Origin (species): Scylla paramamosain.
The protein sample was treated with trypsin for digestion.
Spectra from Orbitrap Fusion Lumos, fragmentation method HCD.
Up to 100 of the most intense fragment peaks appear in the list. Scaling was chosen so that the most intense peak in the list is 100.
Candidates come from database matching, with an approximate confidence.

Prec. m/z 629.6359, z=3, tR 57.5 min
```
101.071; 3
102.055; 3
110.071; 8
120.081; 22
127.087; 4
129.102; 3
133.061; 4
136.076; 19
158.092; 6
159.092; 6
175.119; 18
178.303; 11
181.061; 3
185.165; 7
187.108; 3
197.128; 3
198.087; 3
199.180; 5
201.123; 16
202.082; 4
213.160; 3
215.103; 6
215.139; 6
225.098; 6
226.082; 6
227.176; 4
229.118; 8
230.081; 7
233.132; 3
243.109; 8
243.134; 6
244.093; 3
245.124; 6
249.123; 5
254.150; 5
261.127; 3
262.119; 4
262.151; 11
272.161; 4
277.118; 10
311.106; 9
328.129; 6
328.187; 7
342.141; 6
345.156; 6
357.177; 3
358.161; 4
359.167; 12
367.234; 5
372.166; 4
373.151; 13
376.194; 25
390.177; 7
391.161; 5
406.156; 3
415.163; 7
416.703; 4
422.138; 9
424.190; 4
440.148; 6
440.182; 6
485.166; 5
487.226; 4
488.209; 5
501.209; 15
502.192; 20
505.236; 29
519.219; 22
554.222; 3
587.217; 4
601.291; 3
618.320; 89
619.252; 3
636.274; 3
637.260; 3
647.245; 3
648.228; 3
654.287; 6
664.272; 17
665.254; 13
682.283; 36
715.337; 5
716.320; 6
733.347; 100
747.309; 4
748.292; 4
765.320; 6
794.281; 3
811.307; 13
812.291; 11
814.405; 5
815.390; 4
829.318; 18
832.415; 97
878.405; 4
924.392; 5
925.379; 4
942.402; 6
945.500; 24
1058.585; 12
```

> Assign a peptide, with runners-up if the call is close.
QNFEYM[Oxidation]LLVDLENSR (confidence 99%)

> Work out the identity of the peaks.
{"733.347": "y6", "832.415": "y7", "618.320": "y5", "682.283": "b5", "505.236": "y4", "376.194": "y3", "945.500": "y8", "120.081": "imm(F)", "519.219": "b4", "502.192": "b4-NH3", "136.076": "imm(Y)", "175.119": "y1", "829.318": "b6", "664.272": "b5-H2O", "201.123": "internal DL-CO", "501.209": "b4-H2O", "373.151": "b3-NH3", "811.307": "b6-H2O", "665.254": "b5-NH3", "359.167": "y3-NH3", "1058.585": "y9", "812.291": "b6-NH3", "262.151": "y2", "277.118": "internal FE", "311.106": "internal YM[Oxidation]", "422.138": "internal EYM[Oxidation]-H2O", "243.109": "b2", "229.118": "internal DL", "328.187": "internal LVD", "185.165": "internal LV-CO", "390.177": "b3", "226.082": "b2-NH3", "245.124": "y2-NH3", "225.098": "b2-H2O", "440.182": "internal FEY", "765.320": "b6-CH4SO", "243.134": "internal LE", "158.092": "y1-NH3", "654.287": "a5", "440.148": "internal EYM[Oxidation]", "215.103": "internal VD", "716.320": "y6-NH3", "215.139": "internal LE-CO", "942.402": "b7", "924.392": "b7-H2O", "199.180": "internal LL-CO", "391.161": "internal NFE", "715.337": "y6-H2O", "249.123": "internal FE-CO", "488.209": "y4-NH3", "814.405": "y7-H2O", "372.166": "b3-H2O", "262.119": "internal NF", "925.379": "b7-NH3", "227.176": "internal LL", "424.190": "internal YM[Oxidation]L", "587.217": "internal FEYM[Oxidation]", "878.405": "b7-CH4SO", "202.082": "internal NS", "487.226": "y4-H2O", "815.390": "y7-NH3", "358.161": "internal DLE", "601.291": "y5-NH3", "233.132": "internal M[Oxidation]L-CO", "244.093": "internal EN", "101.071": "a1", "102.055": "imm(E)", "357.177": "internal LEN", "261.127": "internal M[Oxidation]L", "213.160": "internal LV", "187.108": "internal VD-CO", "554.222": "internal NFEY"}

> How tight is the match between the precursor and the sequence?
Theoretical m/z 629.6366; mass error -1.1 ppm.

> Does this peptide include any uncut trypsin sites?
Missed cleavages: none.